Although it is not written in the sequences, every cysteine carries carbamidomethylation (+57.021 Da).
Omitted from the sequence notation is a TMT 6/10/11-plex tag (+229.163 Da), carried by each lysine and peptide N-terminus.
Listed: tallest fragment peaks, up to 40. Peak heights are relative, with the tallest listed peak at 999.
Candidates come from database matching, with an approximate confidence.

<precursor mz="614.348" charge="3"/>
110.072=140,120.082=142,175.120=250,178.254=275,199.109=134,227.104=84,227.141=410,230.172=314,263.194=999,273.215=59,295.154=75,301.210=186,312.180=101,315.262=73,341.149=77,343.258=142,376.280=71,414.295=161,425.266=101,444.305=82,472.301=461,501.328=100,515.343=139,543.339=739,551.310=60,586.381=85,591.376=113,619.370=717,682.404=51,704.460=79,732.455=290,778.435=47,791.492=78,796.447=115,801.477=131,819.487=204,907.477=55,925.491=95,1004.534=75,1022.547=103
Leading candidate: no confident match
Neutral mass: 1840.022 Da

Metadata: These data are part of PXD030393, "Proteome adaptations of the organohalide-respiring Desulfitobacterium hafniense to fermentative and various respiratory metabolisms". The sample analysed here came from Desulfitobacterium hafniense DCB-2. Experimental condition: strain: DCB-2; material: cells; extract: OFF-Gel peptide fraction; fraction: 05. Protease: trypsin. Instrument = Orbitrap Fusion Lumos; fragmentation = HCD.